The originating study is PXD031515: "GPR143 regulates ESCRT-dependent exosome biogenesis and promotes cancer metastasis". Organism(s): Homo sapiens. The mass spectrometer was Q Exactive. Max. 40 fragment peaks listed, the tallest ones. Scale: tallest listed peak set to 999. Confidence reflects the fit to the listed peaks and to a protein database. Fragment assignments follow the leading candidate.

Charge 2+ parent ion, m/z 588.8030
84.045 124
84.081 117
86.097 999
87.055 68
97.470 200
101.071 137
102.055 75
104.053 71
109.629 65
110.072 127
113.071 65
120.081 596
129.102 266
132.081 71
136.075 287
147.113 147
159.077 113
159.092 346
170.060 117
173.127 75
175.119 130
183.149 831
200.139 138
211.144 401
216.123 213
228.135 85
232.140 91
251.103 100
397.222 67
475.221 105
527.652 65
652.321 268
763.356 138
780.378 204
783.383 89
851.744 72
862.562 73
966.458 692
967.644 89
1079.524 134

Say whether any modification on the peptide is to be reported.
Yes, this peptide has carbamidomethylation on C5.

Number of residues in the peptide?
9 residues in total.

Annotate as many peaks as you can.
175.12 (y1), 232.14 (y2), 652.32 (y5), 780.38 (y6), 966.46 (y7), 211.14 (b2), 397.22 (b3), 763.36 (y6-17), 475.22 (y7-17^2), 183.15 (a2), 84.05 (Q-17 immonium), 86.10 (L/I immonium), 101.07 (Q immonium), 120.08 (F immonium), 159.09 (W immonium)

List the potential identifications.
PLWQC(+57.02)FLGR
Posterior probability: 0.99

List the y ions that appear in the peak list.
y1, y2, y5, y6 and y7.